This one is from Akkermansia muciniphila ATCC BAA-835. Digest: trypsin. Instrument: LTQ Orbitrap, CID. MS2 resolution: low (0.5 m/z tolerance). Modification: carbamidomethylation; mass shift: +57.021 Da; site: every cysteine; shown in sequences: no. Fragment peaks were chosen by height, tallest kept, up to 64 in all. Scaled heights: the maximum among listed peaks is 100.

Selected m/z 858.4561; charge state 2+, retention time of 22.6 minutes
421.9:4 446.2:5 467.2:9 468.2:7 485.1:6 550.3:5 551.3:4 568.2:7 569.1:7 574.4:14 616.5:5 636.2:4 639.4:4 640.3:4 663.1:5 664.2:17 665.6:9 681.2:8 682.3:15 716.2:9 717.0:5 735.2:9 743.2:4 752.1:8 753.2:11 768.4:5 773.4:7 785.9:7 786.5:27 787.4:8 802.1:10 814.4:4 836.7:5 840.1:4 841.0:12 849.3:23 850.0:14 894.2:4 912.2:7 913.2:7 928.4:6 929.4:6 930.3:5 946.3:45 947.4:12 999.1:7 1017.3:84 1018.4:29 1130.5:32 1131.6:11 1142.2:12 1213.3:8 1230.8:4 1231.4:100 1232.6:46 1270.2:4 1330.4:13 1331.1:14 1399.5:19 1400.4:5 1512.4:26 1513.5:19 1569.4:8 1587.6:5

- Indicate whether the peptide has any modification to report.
  Modifications to report: none.

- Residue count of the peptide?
  Length: 16 residues.

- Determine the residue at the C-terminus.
  K (lysine).

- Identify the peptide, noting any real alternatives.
    LGNTVTIACPDKELGK (0.99)

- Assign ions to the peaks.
  y4: 446.2
b5-H2O: 467.2
b5: 485.1
b6-H2O: 568.2
y5: 574.4
y12 2+: 665.6
b7-H2O: 681.2
b7-NH3: 682.3
y13 2+: 716.2
b8-NH3: 753.2
y7-H2O: 768.4
y14 2+: 773.4
y7: 786.5
y7 M+1: 787.4
y15 2+: 802.1
p-H2O 2+: 849.3
b9-H2O: 912.2
b9-NH3: 913.2
y8-H2O: 928.4
y8: 946.3
y8 M+1: 947.4
y9: 1017.3
y9 M+1: 1018.4
y10: 1130.5
y10 M+1: 1131.6
b11: 1142.2
y11-H2O: 1213.3
y11: 1231.4
y11 M+1: 1232.6
y12: 1330.4
b13: 1399.5
b13 M+1: 1400.4
b14: 1512.4
b14 M+1: 1513.5

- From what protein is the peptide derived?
  Beta-hexosaminidase Amuc_2136 (Amuc_2136, B2UPR7), residues 129 to 144.

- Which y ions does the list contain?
  y4, y5, y7, y8, y9, y10, y11, y12, y13, y14 and y15.

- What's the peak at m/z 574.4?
  The ion y5 accounts for m/z 574.4: the last 5 residues (KELGK), charge 1+.